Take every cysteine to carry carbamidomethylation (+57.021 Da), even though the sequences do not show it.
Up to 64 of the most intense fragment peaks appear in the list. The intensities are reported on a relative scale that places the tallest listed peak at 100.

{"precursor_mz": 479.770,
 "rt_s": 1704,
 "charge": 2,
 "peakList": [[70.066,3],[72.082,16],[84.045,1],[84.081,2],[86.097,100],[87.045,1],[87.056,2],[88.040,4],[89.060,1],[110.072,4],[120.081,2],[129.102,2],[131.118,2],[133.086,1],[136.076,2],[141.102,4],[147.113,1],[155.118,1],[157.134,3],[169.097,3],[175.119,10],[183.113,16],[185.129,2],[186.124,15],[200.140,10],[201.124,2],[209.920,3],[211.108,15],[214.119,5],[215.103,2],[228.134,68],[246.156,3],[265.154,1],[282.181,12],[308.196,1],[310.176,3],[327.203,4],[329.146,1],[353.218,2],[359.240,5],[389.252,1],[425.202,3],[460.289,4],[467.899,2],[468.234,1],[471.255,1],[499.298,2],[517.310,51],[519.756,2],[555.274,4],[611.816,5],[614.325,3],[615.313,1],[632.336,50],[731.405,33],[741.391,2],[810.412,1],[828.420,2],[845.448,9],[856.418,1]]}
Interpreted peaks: imm V (72.082), imm L/I (86.097), imm N (87.056), imm D (88.040), int(IA-CO) (157.134), y1 (175.119), int(IA) (185.129), int(NV-CO) (186.124), a2 (200.140), b2-NH3 (211.108), int(NV) (214.119), int(VD) (215.103), b2 (228.134), y2 (246.156), b3-NH3 (310.176), b3 (327.203), int(NVD) (329.146), y3 (359.240), b4-NH3 (425.202), y4 (460.289), parent-NH3^2+ (471.255), y5-H2O (499.298), y5 (517.310), y6-H2O (614.325), y6-NH3 (615.313), y6 (632.336), y7 (731.405), y8-NH3 (828.420), y8 (845.448)
Best hit: LNVDGTIAR
Reliability: confident
Next best: none in contention
Modifications: none
Molecular formula: C40H71N13O14
Calculated mass: 957.5243 Da
Intensity explained: 82%
Cleavages seen: 8 of 8
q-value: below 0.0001
Observed mass: 957.525 Da
Order not shown by the fragments: none

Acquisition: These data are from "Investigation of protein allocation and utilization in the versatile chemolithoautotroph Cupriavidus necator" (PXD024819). Organism of origin: Cupriavidus necator H16. Experimental condition: strain: H16 (DSM 428); genome: GCA_000009285.2; material: whole cells; setting: chemostat steady state; medium: minimal medium, ammonium limitation (fructose carbon source); dilution rate: 0.25 per hour. Protease used: trypsin. Spectra were acquired by HCD fragmentation; the instrument was Q Exactive HF.